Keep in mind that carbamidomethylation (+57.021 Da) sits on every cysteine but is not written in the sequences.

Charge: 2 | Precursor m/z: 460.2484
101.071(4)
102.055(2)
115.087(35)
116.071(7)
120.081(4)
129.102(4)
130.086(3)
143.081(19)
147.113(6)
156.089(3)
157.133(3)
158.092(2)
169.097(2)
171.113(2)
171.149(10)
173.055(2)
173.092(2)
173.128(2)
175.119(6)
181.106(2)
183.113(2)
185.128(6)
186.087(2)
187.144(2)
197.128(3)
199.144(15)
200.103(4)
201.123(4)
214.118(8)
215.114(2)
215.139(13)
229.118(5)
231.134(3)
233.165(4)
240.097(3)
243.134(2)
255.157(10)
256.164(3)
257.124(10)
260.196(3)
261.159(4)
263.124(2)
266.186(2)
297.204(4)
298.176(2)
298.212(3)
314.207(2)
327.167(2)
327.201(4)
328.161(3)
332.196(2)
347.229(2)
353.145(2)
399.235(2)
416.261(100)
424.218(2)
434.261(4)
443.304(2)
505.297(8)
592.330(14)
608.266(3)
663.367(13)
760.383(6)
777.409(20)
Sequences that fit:
1. (+43.01)-VNASASSLK (strong, 90%)
Mods: carbamylation on the N-terminus
Formula: C37H66N12O15
Error: +5.6 ppm
Species: Homo sapiens
Measured neutral mass: 918.482 Da
Residues the ladder does not order: none
Ion assignments:
ion	m/z
a1	115.087
y1-H2O	129.102
y1-NH3	130.086
b1	143.081
y1	147.113
b2-NH3	240.097
b2	257.124
y2	260.196
b3	328.161
y3	347.229
y4	434.261
y5	505.297
y6	592.330
y7	663.367
y8-NH3	760.383
y8	777.409

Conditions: Species of origin: Homo sapiens. Proteins were subjected to digestion with trypsin. The fragmentation method was HCD.